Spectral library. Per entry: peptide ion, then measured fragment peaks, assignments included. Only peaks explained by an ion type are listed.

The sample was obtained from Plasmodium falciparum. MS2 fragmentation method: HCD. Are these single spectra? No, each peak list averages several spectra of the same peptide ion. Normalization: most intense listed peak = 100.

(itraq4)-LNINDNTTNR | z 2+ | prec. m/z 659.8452
145.108 100 tag ion
158.093 8 y1-NH3
175.119 44 y1
230.199 20 a1
258.194 30 b1
272.136 12 y2-NH3
289.162 9 y2
390.211 8 y3
457.326 20 a3
485.322 20 b3
491.259 11 y4
599.361 12 b4
605.302 81 y5
651.334 22 precursor-NH3++
714.391 15 b5
720.329 16 y6
817.347 9 y7-NH3
834.371 63 y7
947.456 35 y8
1044.471 18 y9-NH3
1061.500 82 y9
Estimated probability: 99%

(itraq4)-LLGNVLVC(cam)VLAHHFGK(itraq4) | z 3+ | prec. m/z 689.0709
110.071 25 H immonium
133.044 6 C(cam) immonium
145.109 26 tag ion
171.113 4 int LG
172.072 8 int GN
185.165 7 int VL-CO
209.104 7 int AH
213.160 5 int VL
230.199 5 a1
232.112 7 int VC(cam)-CO
257.141 5 int HF-CO
258.194 8 b1
260.107 7 int VC(cam)
275.126 9 int HH
285.135 8 int HF
291.216 73 y1
316.686 10 y4++
348.237 70 y2
373.192 6 int LVC(cam)
385.217 7 y5++
495.307 100 y3
542.344 55 b4
606.828 8 y9++
613.419 12 a5
614.358 5 y4-H2O
632.366 69 y4
641.413 66 b5
656.362 7 y10++
712.904 7 y11++
754.497 31 b6
769.425 24 y5
840.463 19 y6
853.566 20 b7
953.548 11 y7
Estimated probability: 99%

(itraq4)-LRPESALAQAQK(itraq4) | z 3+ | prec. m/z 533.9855
145.108 22 tag ion
291.215 100 y1
364.215 11 b5++
399.733 19 b6++
401.264 15 y2-H2O
402.247 47 y2-NH3
419.273 12 y2
456.276 35 b7++
490.311 78 y3
491.794 34 b8++
527.978 7 precursor-H2O+++
555.823 25 b9++
591.346 8 b10++
600.362 9 y4-H2O
601.343 42 y4-NH3
618.371 21 y4
689.407 27 y5
709.411 9 b5-H2O
770.467 15 a6
798.460 54 b6
883.551 10 a7
911.545 24 b7
982.581 16 b8
Estimated probability: 99%

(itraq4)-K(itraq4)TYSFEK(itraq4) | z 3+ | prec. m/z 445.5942
136.076 17 Y immonium
145.109 29 tag ion
209.156 11 b1++
259.679 7 b2++
291.215 100 y1
341.212 10 b3++
375.723 31 b4-H2O++
384.728 13 b4++
402.247 76 y2-H2O
420.258 63 y2
439.592 36 precursor-H2O+++
522.782 12 b6++
567.326 69 y3
636.349 16 y4-H2O
654.359 99 y4
750.441 13 b4-H2O
817.422 10 y5
918.468 12 y6
Estimated probability: 99%